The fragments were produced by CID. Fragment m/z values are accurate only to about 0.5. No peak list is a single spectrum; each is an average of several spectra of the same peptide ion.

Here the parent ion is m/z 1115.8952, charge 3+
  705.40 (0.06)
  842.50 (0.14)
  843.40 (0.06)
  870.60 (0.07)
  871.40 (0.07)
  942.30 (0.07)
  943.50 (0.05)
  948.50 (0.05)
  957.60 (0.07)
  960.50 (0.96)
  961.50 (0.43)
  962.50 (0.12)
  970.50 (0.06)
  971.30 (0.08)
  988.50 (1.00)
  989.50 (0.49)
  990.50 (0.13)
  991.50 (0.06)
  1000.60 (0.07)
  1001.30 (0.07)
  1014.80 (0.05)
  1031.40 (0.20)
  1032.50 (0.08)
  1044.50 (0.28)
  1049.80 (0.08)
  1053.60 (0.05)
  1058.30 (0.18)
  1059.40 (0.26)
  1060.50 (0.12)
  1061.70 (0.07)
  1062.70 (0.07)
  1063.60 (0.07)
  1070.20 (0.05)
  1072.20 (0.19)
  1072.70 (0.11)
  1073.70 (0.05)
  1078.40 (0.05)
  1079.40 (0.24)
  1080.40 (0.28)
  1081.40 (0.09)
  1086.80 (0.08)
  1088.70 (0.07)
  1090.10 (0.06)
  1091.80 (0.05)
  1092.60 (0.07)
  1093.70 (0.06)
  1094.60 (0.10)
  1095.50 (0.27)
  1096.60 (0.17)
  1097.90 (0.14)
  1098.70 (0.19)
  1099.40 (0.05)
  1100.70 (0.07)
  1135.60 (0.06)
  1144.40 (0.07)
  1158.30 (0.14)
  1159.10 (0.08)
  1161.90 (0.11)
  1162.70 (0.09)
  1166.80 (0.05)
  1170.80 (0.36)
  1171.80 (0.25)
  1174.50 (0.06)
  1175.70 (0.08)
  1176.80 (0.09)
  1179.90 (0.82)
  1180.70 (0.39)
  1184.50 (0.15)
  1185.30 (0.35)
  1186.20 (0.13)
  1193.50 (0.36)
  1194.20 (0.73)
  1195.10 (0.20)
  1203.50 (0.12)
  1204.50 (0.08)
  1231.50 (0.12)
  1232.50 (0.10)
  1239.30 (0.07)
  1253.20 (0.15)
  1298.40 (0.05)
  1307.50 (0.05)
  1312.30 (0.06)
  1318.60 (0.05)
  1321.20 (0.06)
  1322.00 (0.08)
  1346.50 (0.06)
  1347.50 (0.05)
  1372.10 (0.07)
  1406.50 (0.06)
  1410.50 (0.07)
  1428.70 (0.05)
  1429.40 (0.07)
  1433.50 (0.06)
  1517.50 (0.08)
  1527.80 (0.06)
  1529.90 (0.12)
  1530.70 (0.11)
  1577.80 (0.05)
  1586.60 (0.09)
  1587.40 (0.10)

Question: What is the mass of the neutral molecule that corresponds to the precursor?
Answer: The m/z less the proton mass (1.00728), all multiplied by 3, is 3344.664 Da.

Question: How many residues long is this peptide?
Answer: Length: 32 residues.

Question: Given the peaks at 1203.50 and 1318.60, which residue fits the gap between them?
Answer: Observed difference: 115.10. Matching residue: aspartate (D). Residue mass: 115.03.

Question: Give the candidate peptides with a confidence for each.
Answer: AQLSQGTRPGVPFLFLEVSDGDAPGTTNSDLR
How sure: 99%

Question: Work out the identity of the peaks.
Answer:
  705.40 y6
  960.50 y9
  1031.40 y10
  1203.50 y12
  1318.60 y13
  1175.70 y22(2+)
  842.50 b8
  1095.50 b11
  971.30 b18(2+)
  1072.20 b20(2+)
  1100.70 b21(2+)
  1158.30 b22(2+)
  1193.50 b23(2+)
  1321.20 b26(2+)
  1428.70 b28(2+)
  1529.90 b30(2+)
  1586.60 b31(2+)
  1184.50 b23-18(2+)
  843.40 b8 13C
  961.50 y9 13C
  1032.50 y10 13C
  1096.60 b11 13C
  1204.50 y12 13C